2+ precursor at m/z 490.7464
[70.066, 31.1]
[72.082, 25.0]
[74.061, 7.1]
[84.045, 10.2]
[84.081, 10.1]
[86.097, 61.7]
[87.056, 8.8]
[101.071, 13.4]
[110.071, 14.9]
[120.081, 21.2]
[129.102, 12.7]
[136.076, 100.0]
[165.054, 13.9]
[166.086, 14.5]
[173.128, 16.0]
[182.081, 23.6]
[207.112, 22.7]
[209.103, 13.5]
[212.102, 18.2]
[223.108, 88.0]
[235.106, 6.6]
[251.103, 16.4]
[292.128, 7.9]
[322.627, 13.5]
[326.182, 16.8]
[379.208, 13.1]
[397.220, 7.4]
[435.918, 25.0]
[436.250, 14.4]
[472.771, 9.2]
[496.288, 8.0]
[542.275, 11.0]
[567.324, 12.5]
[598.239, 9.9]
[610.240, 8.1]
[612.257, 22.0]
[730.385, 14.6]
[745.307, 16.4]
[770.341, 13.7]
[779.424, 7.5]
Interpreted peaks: 72.082 imm V | 110.071 imm H | 136.076 imm Y | 223.108 a2+ | 251.103 b2+ | 326.182 y3+ | 379.208 y4-H2O+ | 397.220 y4+ | 496.288 y5+ | 567.324 y6+ | 730.385 y7+
Best hit: SYYAVAHAV (confidence 99%)
Formula: C46H65N11O13 | Monoisotopic mass: 979.4763 Da | Precursor mass error: +2.0 ppm | Share of listed intensity explained: 41% | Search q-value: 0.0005 | From protein: SWI/SNF-related matrix-associated actin-dependent regulator of chromatin subfamily A member 4 (SMARCA4, P51532)

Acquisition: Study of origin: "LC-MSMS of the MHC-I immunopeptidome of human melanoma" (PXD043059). Sample from Homo sapiens. Sample details: extract: MHC class I immunoprecipitated peptides. Digestion enzyme: none used. The instrument in this experiment was orbitrap.